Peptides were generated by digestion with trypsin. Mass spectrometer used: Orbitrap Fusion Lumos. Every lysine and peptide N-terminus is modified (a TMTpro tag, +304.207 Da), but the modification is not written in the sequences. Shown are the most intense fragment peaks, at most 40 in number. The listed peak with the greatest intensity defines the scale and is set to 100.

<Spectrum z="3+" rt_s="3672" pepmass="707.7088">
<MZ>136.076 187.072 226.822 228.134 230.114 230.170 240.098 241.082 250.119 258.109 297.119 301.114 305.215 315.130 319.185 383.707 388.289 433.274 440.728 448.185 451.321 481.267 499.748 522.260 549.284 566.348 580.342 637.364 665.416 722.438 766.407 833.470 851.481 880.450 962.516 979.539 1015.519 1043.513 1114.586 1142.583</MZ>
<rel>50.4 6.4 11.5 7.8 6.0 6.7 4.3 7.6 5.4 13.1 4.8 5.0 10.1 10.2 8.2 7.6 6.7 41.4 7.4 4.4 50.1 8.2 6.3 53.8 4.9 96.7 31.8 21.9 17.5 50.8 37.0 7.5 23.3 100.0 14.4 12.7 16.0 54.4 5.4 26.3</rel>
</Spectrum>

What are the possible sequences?
QFGENYVQEGVDK
Confidence: 0.99
Not ruled out: nothing close

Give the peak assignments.
880.450: b5
566.348: y2
1043.513: b6
722.438: y4
136.076: Y immonium
451.321: y1
433.274: b1
766.407: b4
580.342: b2
1142.583: b7
851.481: y5
637.364: b3
665.416: y3
1015.519: a6
962.516: y6-NH3
258.109: QE internal
979.539: y6
315.130: QEG internal
305.215: cleaved tag
481.267: y6-H2O 2+
228.134: VQ internal
833.470: y5-H2O
187.072: GE internal
230.114: QE-CO internal
1114.586: a7
301.114: GEN internal
297.119: QEG-H2O internal
448.185: FGEN internal
240.098: QE-H2O internal

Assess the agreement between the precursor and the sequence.
Using the theoretical m/z of 707.7085, one obtains an error of +0.5 ppm.

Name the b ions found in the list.
b1, b2, b3, b4, b5, b6 and b7.

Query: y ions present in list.
y1, y2, y3, y4, y5 and y6.